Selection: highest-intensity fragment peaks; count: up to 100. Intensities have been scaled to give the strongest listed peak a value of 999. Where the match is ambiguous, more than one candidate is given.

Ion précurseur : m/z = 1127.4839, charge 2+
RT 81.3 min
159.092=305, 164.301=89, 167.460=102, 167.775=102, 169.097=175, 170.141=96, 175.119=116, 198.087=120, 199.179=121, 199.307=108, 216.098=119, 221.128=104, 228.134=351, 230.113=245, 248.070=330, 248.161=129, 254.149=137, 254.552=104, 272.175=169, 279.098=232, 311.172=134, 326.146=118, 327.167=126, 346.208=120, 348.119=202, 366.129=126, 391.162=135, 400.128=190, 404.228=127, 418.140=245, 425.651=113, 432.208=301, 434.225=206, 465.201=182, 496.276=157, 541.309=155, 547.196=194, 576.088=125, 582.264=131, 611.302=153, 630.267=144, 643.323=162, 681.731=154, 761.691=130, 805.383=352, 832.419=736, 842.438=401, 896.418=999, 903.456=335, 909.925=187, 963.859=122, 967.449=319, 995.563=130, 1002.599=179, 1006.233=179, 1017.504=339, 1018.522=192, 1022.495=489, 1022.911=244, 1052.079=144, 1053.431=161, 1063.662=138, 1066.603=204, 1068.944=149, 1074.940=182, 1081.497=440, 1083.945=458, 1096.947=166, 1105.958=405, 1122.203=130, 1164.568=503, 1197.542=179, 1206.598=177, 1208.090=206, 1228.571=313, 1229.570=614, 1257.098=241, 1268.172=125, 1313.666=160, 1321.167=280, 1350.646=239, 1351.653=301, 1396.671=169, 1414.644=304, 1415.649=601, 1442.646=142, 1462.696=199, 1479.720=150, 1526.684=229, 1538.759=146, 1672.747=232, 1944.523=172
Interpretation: SC[Carbamidomethyl]STFEQWFNAPFAM[Oxidation]TGEK, firm, 99%
Modified residues: carbamidomethylation on C2 and oxidation on M15
Chemical formula: C100H140N24O32S2
Precursor mass error: +1.1 ppm
Backbone bonds with an ion: 9 of 18
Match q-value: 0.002
From protein: SWI/SNF-related matrix-associated actin-dependent regulator of chromatin subfamily A member 4 (SMARCA4, P51532)
Protein positions: 935-953
Order not fixed by the main ion series: S3-T4, F5-Q7, P12-M15, T16-K19
Peak assignments:
ion	m/z
imm(W)	159.092
b2	248.070
b4-H2O	418.140
y4	434.225
internal-STFE	465.201
y8-CH4SO	832.419
y8	896.418
y9-CH4SO	903.456
y15++	909.925
y9	967.449
y10-CH4SO	1017.504
y18-H2O++	1074.940
y10	1081.497
y18++	1083.945
y11-CH4SO	1164.568
y11	1228.571
y12-CH4SO	1350.646
y12-CH4SO 13C	1351.653
y12	1414.644

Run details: The sample was obtained from Homo sapiens. Protein cleavage by trypsin. MS2 spectra: HCD, acquired on Orbitrap Fusion Lumos.